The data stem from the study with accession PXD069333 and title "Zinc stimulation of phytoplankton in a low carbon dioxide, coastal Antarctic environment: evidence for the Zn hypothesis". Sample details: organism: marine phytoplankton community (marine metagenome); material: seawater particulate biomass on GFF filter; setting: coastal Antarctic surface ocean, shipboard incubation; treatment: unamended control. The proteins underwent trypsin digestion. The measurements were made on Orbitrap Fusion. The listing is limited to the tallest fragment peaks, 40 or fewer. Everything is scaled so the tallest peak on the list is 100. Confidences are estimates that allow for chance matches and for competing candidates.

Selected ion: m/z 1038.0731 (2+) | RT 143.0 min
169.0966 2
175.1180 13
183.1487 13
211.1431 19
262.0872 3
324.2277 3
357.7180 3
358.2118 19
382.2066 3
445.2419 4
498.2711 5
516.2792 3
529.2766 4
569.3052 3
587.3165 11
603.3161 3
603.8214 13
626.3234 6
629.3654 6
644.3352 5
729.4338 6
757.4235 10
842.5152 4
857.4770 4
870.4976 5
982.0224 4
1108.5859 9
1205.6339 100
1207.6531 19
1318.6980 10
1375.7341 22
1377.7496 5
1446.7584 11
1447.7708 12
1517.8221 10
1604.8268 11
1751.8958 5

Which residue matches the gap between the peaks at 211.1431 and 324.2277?
gap=113.0846; residue=leucine or isoleucine (L/I); residue mass=113.0841

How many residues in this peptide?
20 residues long.

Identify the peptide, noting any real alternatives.
IPLFSAAGLPHNEIGAQIAR
Posterior probability: 0.85

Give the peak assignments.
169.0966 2 ?
175.1180 13 y1
183.1487 13 a2
211.1431 19 b2
262.0872 3 ?
324.2277 3 b3
357.7180 3 ?
358.2118 19 int PLF
382.2066 3 ?
445.2419 4 int PLFS
498.2711 5 ?
516.2792 3 int PLFSA
529.2766 4 ?
569.3052 3 ?
587.3165 11 int PLFSAA
603.3161 3 y11++
603.8214 13 ?
626.3234 6 ?
629.3654 6 b6
644.3352 5 ?
729.4338 6 ?
757.4235 10 b8
842.5152 4 ?
857.4770 4 y8
870.4976 5 b9
982.0224 4 ?
1108.5859 9 y10
1205.6339 100 y11
1207.6531 19 ?
1318.6980 10 y12
1375.7341 22 y13
1377.7496 5 ?
1446.7584 11 y14
1447.7708 12 y14 isotope
1517.8221 10 b15
1604.8268 11 y16
1751.8958 5 y17

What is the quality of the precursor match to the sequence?
theoretical_mz=1038.0735; error=-0.3 ppm.

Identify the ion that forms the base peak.
The signal at m/z 1205.6339 is annotated y11: the last 11 residues (PHNEIGAQIAR), charge 1+.

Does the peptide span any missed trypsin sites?
Zero missed sites.